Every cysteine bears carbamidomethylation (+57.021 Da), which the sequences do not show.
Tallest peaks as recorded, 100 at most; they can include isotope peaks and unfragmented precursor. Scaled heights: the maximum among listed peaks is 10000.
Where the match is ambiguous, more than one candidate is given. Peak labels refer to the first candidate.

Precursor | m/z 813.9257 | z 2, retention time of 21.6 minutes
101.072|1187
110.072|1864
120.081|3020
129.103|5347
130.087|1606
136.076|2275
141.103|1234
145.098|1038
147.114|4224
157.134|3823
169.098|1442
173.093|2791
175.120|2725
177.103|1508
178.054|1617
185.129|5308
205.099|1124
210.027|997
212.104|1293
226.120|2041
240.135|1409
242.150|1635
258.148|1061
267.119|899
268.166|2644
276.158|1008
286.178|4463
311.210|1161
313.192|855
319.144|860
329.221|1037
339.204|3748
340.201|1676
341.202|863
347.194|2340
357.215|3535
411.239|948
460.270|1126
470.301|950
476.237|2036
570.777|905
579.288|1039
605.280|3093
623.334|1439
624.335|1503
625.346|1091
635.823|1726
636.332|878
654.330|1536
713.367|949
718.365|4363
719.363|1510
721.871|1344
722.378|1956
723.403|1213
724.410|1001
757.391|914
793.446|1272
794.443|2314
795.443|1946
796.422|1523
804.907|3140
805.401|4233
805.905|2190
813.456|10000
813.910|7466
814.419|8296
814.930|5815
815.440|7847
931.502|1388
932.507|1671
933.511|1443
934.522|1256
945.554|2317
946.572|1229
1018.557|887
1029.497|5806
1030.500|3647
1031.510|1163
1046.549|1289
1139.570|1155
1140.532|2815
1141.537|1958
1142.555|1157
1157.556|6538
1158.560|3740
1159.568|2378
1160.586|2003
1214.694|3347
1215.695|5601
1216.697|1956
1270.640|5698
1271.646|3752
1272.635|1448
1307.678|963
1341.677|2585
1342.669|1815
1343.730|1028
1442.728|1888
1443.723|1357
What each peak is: 101.072 = imm Q, 120.081 = imm F, 136.076 = imm Y, 157.134 = a2, 175.120 = y1, 185.129 = b2, 268.166 = b3-H2O, 286.178 = b3, 329.221 = a4, 339.204 = b4-H2O, 357.215 = b4, 635.823 = y9^2+, 718.365 = b12-NH3^2+, 721.871 = y11^2+, 722.378 = y11^2+ 13C, 1270.640 = y9, 1271.646 = y9 13C, 1341.677 = y10, 1342.669 = y10 13C, 1442.728 = y11, 1443.723 = y11 13C
Peptide call: ALTAEVYFLQCRR
Confidence: probable
Modified residues: only the fixed ones
Formula: C72H115N21O20S
Mass error: +1.3 ppm
Bonds covered: 4 of 12
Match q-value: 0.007
Taxon: Mus musculus
Neutral mass: 1625.837 Da
Residues whose order the peaks leave open: A1-L2, E5-R12

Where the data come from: Derived from Mus musculus. Sample conditions: strain: C2C12; material: cells; treatment: lactate; dose: 50 mM; extract: anti-lactyl-lysine immunoprecipitation. Peptides were generated by digestion with trypsin. Fragmentation: HCD; instrument: Orbitrap Exploris 480.